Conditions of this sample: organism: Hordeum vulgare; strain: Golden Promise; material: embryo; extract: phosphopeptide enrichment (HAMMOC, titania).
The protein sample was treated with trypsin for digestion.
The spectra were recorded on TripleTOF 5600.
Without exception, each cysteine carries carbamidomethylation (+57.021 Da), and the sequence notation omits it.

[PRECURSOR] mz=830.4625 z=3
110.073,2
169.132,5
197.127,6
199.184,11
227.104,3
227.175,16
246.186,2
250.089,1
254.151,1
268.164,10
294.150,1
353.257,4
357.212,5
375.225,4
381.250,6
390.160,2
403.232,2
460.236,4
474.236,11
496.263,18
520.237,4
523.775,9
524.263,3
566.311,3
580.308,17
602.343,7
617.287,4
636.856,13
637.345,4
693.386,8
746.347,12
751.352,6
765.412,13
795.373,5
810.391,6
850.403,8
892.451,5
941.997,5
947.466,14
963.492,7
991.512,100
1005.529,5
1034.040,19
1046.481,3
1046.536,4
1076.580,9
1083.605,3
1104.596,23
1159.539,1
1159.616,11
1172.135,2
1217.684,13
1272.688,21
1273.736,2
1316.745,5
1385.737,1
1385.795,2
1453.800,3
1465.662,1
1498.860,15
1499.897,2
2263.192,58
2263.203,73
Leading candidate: LIPVALQEGDHVLLPEYGGLEVK
Assignment confidence: 99%
Calculated mass: 2488.3577 Da
Error: +3.2 ppm
Share of listed intensity explained: 61%
Cleavages seen: 13 of 22
Order not fixed by the main ion series: P3-V4, A5-L6, Q7-D10, P15-E16, G18-L20
Assigned peaks: 246.186 -> y2; 375.225 -> y3; 602.343 -> y6; 765.412 -> y7; 991.512 -> y9; 496.263 -> y9^2; 1104.596 -> y10; 1217.684 -> y11; 1316.745 -> y12; 1453.800 -> y13; 941.997 -> y17^2; 1034.040 -> y19^2; 2263.192 -> y21; 227.175 -> b2; 1272.688 -> b12; 636.856 -> b12^2; 1385.795 -> b13; 693.386 -> b13^2; 1498.860 -> b14; 1172.135 -> b22^2; 357.212 -> y3-18; 199.184 -> a2; 169.132 -> int PV-28; 197.127 -> int PV; 227.104 -> int PE; 268.164 -> int PVA; 381.250 -> int IPVA; 110.073 -> immonium H